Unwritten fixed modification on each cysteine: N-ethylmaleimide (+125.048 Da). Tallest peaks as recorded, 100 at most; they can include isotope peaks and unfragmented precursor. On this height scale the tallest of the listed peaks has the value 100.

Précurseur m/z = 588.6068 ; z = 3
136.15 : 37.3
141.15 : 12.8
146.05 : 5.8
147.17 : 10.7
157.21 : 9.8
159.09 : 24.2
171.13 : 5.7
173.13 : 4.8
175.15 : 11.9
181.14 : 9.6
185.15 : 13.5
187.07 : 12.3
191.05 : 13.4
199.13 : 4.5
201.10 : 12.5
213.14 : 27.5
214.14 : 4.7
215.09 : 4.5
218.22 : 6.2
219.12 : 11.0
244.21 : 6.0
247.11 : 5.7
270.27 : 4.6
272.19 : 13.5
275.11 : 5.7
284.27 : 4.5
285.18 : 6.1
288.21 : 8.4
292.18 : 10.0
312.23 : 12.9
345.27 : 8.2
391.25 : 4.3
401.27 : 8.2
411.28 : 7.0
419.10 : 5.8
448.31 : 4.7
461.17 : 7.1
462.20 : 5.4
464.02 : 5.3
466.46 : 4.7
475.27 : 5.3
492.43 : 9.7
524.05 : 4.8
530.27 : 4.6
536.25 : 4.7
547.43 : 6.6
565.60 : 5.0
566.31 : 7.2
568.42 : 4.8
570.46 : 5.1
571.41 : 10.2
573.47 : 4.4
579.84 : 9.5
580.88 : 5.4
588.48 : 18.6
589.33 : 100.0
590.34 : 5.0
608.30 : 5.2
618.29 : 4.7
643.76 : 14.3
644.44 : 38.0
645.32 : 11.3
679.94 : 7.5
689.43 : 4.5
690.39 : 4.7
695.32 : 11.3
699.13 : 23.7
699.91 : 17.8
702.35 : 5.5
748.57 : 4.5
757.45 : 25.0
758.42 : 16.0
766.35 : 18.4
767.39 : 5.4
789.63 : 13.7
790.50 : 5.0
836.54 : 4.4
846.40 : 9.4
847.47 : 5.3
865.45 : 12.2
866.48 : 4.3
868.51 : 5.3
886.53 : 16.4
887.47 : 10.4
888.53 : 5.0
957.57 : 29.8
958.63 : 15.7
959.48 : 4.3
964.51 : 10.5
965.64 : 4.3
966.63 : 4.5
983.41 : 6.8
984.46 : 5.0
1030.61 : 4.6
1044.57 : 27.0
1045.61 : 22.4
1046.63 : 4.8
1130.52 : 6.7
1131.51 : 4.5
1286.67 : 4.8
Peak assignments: immonium Y (136.15); a_2 (159.09); y_11++ (643.76); y_13++ (789.63); b_2 (187.07); y_1 (147.17); y_8++ (492.43); y_7 (846.40); b_4-NH3 (461.17); y_8 (983.41); y_9 (1130.52); y_5 (547.43); y_2 (218.22); y_7 iso1 (847.47); y_8 iso1 (984.46); y_11 (1286.67); y_6 (618.29); y_4 (448.31); y_5-NH3 (530.27); y_9 iso1 (1131.51); b_7++ (391.25)
Candidates: {"GEYQGVFHCAVETAK": "99%"}
Cleavages seen: 10 of 14 | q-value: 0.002 | Protein match: Mitochondrial dicarboxylate carrier (SLC25A10, Q9UBX3) | Species: Homo sapiens | Observed mass: 1762.799 Da

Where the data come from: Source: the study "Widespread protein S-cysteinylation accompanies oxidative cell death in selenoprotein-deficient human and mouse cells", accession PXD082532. The study's record names Homo sapiens and Mus musculus. The study asks whether disrupting selenocysteine metabolism upstream of GPX4 drives oxidative cell death, measuring protein S-cysteinylation. PSTK-knockout human HT-1080 cells and Txnrd1-knockout mouse Pfa1 cells were treated with or without buthionine sulfoximine to deplete glutathione, in the presence of liproxstatin-1, and cysteinylated, NEM-capped and unmodified cysteines were quantified in the same run. Conditions of this sample: extract: in-gel tryptic digest. Digested with trypsin. Fragmentation: HCD; instrument: Orbitrap Fusion Lumos. Fragment m/z values are accurate only to about 0.5.